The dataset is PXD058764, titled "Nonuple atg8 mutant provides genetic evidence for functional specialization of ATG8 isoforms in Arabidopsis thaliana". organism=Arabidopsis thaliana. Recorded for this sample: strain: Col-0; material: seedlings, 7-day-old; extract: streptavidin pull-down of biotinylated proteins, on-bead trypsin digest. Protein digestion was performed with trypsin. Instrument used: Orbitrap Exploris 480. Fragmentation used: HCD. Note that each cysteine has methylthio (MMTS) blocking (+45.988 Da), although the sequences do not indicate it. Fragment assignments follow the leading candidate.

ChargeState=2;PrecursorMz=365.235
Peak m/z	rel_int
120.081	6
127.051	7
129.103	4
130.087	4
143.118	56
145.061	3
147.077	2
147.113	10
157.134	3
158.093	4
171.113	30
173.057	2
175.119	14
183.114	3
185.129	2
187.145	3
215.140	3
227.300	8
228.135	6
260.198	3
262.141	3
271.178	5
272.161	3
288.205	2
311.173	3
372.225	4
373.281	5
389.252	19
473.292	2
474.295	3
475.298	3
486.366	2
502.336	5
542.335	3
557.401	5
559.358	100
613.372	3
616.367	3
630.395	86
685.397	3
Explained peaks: 175.119 y1, 288.205 y2, 389.252 y3, 502.336 y4, 559.358 y5, 630.395 y6, 171.113 b2, 228.135 b3, 158.093 y1-NH3, 271.178 y2-NH3, 372.225 y3-NH3, 542.335 y5-NH3, 613.372 y6-NH3, 143.118 a2, 187.145 int. IT-CO, 215.140 int. IT, 272.161 int. GIT
Proposed peptide: VAGITLR
Reliability: firm, 99%
Elemental formula: C32H60N10O9
Cleavages seen: 6 of 6
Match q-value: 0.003
Order taken from the database: none